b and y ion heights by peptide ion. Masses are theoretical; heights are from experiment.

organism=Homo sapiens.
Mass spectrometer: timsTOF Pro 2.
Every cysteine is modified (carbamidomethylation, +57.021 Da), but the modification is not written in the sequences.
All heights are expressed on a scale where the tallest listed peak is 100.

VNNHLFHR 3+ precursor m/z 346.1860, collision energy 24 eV
312.18, 56 = y(2); 355.20, 57 = y(5)^2;
412.22, 49 = y(6)^2; 459.25, 100 = y(3);
465.22, 5 = b(4); 469.24, 54 = y(7)^2;
572.33, 82 = y(4); 709.39, 98 = y(5);
823.43, 24 = y(6)

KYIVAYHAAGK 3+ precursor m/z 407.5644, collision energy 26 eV
275.17, 77 = y(3); 405.25, 52 = b(3);
483.27, 79 = y(5); 509.28, 100 = b(9)^2;
546.80, 85 = y(10)^2; 575.36, 29 = b(5);
646.33, 53 = y(6); 717.37, 69 = y(7);
816.44, 73 = y(8); 929.52, 18 = y(9)

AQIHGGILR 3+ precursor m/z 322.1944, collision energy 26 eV
288.20, 31 = y(2); 326.70, 72 = y(6)^2;
458.31, 26 = y(4); 515.33, 100 = y(5);
564.29, 46 = b(6); 652.39, 33 = y(6)

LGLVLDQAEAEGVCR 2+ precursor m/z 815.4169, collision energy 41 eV
284.20, 65 = b(3); 335.15, 7 = y(2);
383.27, 79 = b(4); 434.22, 7 = y(3);
491.24, 26 = y(4); 496.35, 40 = b(5);
611.38, 26 = b(6); 620.28, 61 = y(5);
691.32, 89 = y(6); 739.43, 27 = b(7);
810.47, 16 = b(8); 820.36, 70 = y(7);
891.40, 90 = y(8); 939.51, 18 = b(9);
1010.55, 14 = b(10); 1019.46, 47 = y(9);
1134.48, 100 = y(10); 1139.59, 10 = b(11);
1196.62, 8 = b(12); 1247.57, 51 = y(11);
1295.68, 2 = b(13); 1346.64, 11 = y(12);
1459.72, 4 = y(13); 1516.74, 5 = y(14)

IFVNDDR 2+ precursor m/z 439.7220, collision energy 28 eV
360.23, 76 = b(3); 405.17, 42 = y(3);
519.22, 58 = y(4); 618.28, 100 = y(5);
765.35, 78 = y(6)

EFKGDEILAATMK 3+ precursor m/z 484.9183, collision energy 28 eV
190.10, 7 = y(3)^2; 379.20, 100 = y(3);
450.24, 54 = y(4); 521.28, 49 = y(5);
577.26, 52 = b(5); 634.36, 26 = y(6);
706.30, 58 = b(6); 819.39, 51 = b(7)

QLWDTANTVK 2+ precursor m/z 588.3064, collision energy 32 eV
242.15, 10 = b(2); 461.27, 85 = y(4);
532.31, 71 = y(5); 633.36, 94 = y(6);
748.38, 100 = y(7); 930.43, 25 = b(8);
934.46, 45 = y(8)

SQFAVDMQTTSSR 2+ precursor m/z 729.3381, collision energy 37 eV
349.18, 24 = y(3); 363.17, 40 = b(3);
434.20, 35 = b(4); 450.23, 13 = y(4);
533.27, 11 = b(5); 551.28, 26 = y(5);
648.30, 16 = b(6); 679.34, 36 = y(6);
779.34, 11 = b(7); 810.38, 29 = y(7);
907.40, 9 = b(8); 925.40, 100 = y(8);
1024.47, 41 = y(9); 1095.51, 18 = y(10);
1242.58, 14 = y(11)

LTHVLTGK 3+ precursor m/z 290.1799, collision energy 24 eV
204.13, 48 = y(2); 215.14, 37 = b(2);
305.18, 100 = y(3); 327.70, 59 = y(6)^2;
352.20, 48 = b(3); 418.27, 42 = y(4);
451.27, 31 = b(4); 517.33, 29 = y(5);
564.35, 32 = b(5); 665.40, 14 = b(6)

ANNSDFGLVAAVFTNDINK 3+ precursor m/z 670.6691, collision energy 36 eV
300.13, 27 = b(3); 374.24, 21 = y(3);
387.16, 18 = b(4); 426.22, 29 = y(7)^2;
475.75, 25 = y(8)^2; 489.27, 26 = y(4);
502.19, 19 = b(5); 511.27, 32 = y(9)^2;
603.31, 28 = y(5); 649.26, 14 = b(6);
704.36, 44 = y(6); 706.28, 23 = b(7);
754.91, 19 = y(14)^2; 819.36, 41 = b(8);
851.43, 100 = y(7); 918.43, 20 = b(9);
950.49, 38 = y(8); 989.47, 13 = b(10);
1021.53, 36 = y(9); 1060.51, 21 = b(11);
1092.57, 30 = y(10); 1159.57, 11 = b(12);
1191.64, 13 = y(11)

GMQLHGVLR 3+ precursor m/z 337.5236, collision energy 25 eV
288.20, 52 = y(2); 291.18, 69 = y(5)^2;
387.27, 29 = y(3); 444.29, 41 = y(4);
581.35, 100 = y(5); 694.44, 35 = y(6)